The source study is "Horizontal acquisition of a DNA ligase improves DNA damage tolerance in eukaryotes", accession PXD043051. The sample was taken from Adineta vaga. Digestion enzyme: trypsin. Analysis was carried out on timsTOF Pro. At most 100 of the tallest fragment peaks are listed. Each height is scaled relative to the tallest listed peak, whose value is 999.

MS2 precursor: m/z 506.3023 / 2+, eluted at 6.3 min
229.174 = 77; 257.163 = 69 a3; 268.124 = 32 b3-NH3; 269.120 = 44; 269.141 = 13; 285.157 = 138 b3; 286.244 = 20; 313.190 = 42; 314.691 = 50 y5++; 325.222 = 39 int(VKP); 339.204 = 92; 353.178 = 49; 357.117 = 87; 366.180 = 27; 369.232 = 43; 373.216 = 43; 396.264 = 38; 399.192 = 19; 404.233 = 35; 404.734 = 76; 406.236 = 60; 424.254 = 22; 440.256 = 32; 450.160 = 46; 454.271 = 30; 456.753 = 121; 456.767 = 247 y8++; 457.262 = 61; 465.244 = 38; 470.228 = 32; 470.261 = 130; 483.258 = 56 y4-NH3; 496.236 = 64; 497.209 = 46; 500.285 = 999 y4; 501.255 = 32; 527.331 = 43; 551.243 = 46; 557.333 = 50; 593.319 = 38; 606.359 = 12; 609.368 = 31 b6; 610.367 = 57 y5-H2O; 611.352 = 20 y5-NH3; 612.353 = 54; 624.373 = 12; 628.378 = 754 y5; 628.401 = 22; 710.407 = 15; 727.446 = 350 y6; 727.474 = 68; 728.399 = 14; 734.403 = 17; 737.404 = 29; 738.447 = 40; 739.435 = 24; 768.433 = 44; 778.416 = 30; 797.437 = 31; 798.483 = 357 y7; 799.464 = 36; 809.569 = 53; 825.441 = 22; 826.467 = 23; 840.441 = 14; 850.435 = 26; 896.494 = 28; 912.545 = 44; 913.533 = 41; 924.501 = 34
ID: VNAVKPVER (firm)
Mods: none
Precursor mass error: +2.7 ppm
Explained intensity: 58%
Cleavages seen: 6 of 8
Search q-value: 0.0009